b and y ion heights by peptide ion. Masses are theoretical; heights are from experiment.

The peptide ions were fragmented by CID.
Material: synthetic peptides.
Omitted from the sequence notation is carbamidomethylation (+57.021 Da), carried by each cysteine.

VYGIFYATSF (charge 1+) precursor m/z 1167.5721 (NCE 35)
433.245,40(b4) 580.313,260(b5) 588.266,140(y5)
735.335,380(y6) 743.376,619(b6) 814.413,999(b7)
848.419,100(y7) 905.440,160(y8) 915.461,519(b8)
1002.493,719(b9)

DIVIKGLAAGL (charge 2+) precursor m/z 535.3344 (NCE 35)
189.123,330(y2) 229.118,300(b2) 260.160,190(y3)
285.186,20(b5++) 313.697,100(b6++) 328.187,280(b3)
331.198,380(y4) 370.239,60(b7++) 405.758,20(b8++)
421.279,420(y9++) 441.271,529(b4) 444.282,40(y5)
469.787,250(b10++) 477.821,60(y10++) 501.303,440(y6)
569.366,160(b5) 626.387,50(b6) 629.398,839(y7)
739.471,799(b7) 742.482,569(y8) 810.508,579(b8)
841.551,999(y9) 881.545,809(b9) 938.567,360(b10)

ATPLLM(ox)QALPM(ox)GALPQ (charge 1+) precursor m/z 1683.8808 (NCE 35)
729.360,450(y7) 842.444,70(y8) 913.481,10(y9)
955.528,180(b9) 1041.540,10(y10) 1188.575,10(y11)
1199.616,40(b11) 1256.638,30(b12) 1327.675,200(b13)
1440.759,999(b14) 1511.796,110(y14) 1537.812,30(b15)

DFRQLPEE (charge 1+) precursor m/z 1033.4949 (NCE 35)
374.156,20(y3) 419.204,30(b3) 547.262,30(b4)
660.346,50(b5) 771.400,80(y6) 886.442,140(b7)
918.468,999(y7)

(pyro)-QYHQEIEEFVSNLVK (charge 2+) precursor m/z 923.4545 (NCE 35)
359.265,50(y3) 412.162,320(b3) 456.198,30(b7++)
473.308,60(y4) 520.720,30(b8++) 532.785,10(y9++)
540.220,460(b4) 560.340,400(y5) 594.254,60(b9++)
643.788,80(b10++) 659.409,240(y6) 669.263,929(b5)
687.304,30(b11++) 717.877,20(y12++) 744.326,20(b12++)
782.347,709(b6) 786.407,519(y13++) 800.868,589(b13++)
806.477,390(y7) 850.402,50(b14++) 911.389,240(b7)
935.520,330(y8) 1040.432,529(b8) 1064.562,999(y9)
1177.646,679(y10) 1187.500,430(b9) 1286.569,400(b10)
1306.689,569(y11) 1373.601,50(b11) 1434.747,280(y12)
1487.644,100(b12) 1600.728,150(b13) 1699.796,90(b14)

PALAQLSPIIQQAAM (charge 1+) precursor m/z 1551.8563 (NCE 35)
481.277,100(b5) 548.250,50(y5) 594.361,170(b6)
661.334,20(y6) 681.393,220(b7) 774.418,20(y7)
778.446,50(b8) 871.471,619(y8) 891.530,400(b9)
958.503,270(y9) 1004.614,679(b10) 1071.587,80(y10)
1132.672,450(b11) 1199.645,80(y11) 1260.731,420(b12)
1270.682,50(y12) 1331.768,579(b13) 1383.766,50(y13)
1402.805,999(b14)

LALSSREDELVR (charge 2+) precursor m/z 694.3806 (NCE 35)
274.187,20(y2) 385.245,30(b4) 387.271,230(y3)
436.727,70(b8++) 458.746,40(y7++) 472.277,20(b5)
501.249,50(b9++) 502.262,40(y8++) 516.314,799(y4)
545.778,30(y9++) 557.791,30(b10++) 602.320,50(y10++)
607.325,40(b11++) 628.378,80(b6) 631.341,130(y5)
637.839,50(y11++) 757.420,90(b7) 760.384,100(y6)
872.447,999(b8) 916.485,20(y7) 1001.490,330(b9)
1003.517,40(y8) 1114.574,170(b10) 1213.642,360(b11)

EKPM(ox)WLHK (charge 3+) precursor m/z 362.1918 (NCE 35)
129.576,200(b2++) 344.660,200(b5++) 414.215,999(y6++)
469.731,400(b7++)

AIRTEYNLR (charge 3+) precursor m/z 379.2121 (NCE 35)
175.119,30(y1) 185.128,120(b2) 201.627,20(y3++)
221.642,10(b4++) 283.158,160(y4++) 286.164,190(b5++)
288.203,150(y2) 341.230,30(b3) 367.695,290(b6++)
398.203,30(y6++) 402.246,440(y3) 424.717,70(b7++)
442.277,20(b4) 476.254,999(y7++) 481.259,20(b8++)
532.796,230(y8++) 565.309,250(y4) 571.320,170(b5)
734.383,20(b6)

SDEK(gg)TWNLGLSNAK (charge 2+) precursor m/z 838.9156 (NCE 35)
332.193,120(y3) 419.225,450(y4) 532.309,140(y5)
573.265,10(b9++) 574.247,330(b4) 589.330,999(y6)
673.323,410(b11++) 675.294,280(b5) 702.414,509(y7)
730.344,30(b12++) 737.886,470(y12++) 765.863,60(b13++)
795.400,30(y13++) 816.457,699(y8) 861.374,210(b6)
975.417,150(b7) 1002.537,799(y9) 1088.501,370(b8)
1103.584,909(y10) 1145.522,70(b9) 1258.606,250(b10)
1345.722,110(y11) 1459.681,40(b12) 1530.718,60(b13)

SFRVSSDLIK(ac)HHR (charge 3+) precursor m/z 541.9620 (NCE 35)
156.593,10(y2++) 175.119,150(y1) 225.122,80(y3++)
235.108,20(b2) 245.642,10(b4++) 310.175,210(y4++)
312.178,390(y2) 332.674,10(b6++) 366.717,180(y5++)
390.188,40(b7++) 391.209,30(b3) 423.259,999(y6++)
446.730,50(b8++) 449.237,709(y3) 480.772,90(y7++)
490.277,60(b4) 503.272,40(b9++) 524.288,220(y8++)
567.804,50(y9++) 577.309,20(b5) 588.325,30(b10++)
617.339,150(y10++) 619.342,789(y4) 656.854,190(b11++)
664.341,30(b6) 695.389,60(y11++) 725.383,370(b12++)
732.426,180(y5) 768.923,10(y12++) 779.368,839(b7)
845.510,10(y6) 892.452,440(b8) 1005.536,210(b9)
1175.642,180(b10) 1312.701,20(b11)

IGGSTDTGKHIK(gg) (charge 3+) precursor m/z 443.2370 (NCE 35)
171.113,30(b2) 261.156,10(y1) 374.240,10(y2)
399.235,130(y6++) 507.272,20(y8++) 531.241,20(b6)
550.788,20(y9++) 579.299,390(y10++) 607.810,999(y11++)

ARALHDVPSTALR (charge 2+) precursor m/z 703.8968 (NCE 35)
228.146,20(b2) 288.203,20(y2) 372.224,20(y7++)
382.214,20(b7++) 412.267,20(b4) 430.741,20(b8++)
460.288,40(y4) 474.257,10(b9++) 498.267,50(y9++)
524.780,30(b10++) 547.320,30(y5) 549.326,120(b5)
560.299,40(b11++) 590.328,20(y11++) 616.841,30(b12++)
644.373,160(y6) 664.353,999(b6) 668.378,100(y12++)
743.441,929(y7) 763.421,130(b7) 858.468,100(y8)
995.527,50(y9) 1048.553,20(b10) 1108.611,20(y10)
1119.591,20(b11) 1179.648,70(y11) 1232.675,60(b12)